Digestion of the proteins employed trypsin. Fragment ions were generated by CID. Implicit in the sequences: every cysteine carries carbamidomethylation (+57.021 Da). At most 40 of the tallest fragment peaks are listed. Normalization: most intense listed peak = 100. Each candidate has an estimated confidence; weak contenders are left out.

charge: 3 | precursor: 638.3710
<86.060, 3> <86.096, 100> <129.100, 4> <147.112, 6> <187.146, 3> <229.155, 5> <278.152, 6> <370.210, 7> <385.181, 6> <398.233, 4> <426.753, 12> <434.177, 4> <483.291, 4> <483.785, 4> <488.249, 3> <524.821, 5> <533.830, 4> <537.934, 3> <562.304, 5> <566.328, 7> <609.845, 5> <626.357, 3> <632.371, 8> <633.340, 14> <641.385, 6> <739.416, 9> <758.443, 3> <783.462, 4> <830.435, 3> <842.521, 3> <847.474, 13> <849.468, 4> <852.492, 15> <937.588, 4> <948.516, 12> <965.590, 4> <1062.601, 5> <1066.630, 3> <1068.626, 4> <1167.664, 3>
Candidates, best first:
1. ETRPALALITTIANVAMK (confidence 99%)
Modified residues: none; Molecular formula: C84H149N23O25S; Calculated monoisotopic mass: 1912.0816 Da; Precursor mass error: +5.0 ppm; Matched intensity: 73%; Bond coverage: 9 of 17; Precursor neutral mass: 1912.091 Da; Termini: one end was not made by the enzyme
Peak identities:
<86.060, 3>[?] <86.096, 100>[imm. L/I] <129.100, 4>[?] <147.112, 6>[y1] <187.146, 3>[?] <229.155, 5>[?] <278.152, 6>[y2] <370.210, 7>[b7(2+)] <385.181, 6>[?] <398.233, 4>[?] <426.753, 12>[b8(2+)] <434.177, 4>[?] <483.291, 4>[b9(2+)] <483.785, 4>[?] <488.249, 3>[?] <524.821, 5>[b10-H2O(2+)] <533.830, 4>[?] <537.934, 3>[?] <562.304, 5>[y5] <566.328, 7>[?] <609.845, 5>[?] <626.357, 3>[?] <632.371, 8>[precursor-H2O(3+)] <633.340, 14>[y6] <641.385, 6>[?] <739.416, 9>[b7] <758.443, 3>[?] <783.462, 4>[?] <830.435, 3>[y8-NH3] <842.521, 3>[?] <847.474, 13>[y8] <849.468, 4>[?] <852.492, 15>[b8] <937.588, 4>[a9] <948.516, 12>[y9] <965.590, 4>[b9] <1062.601, 5>[?] <1066.630, 3>[b10] <1068.626, 4>[?] <1167.664, 3>[b11]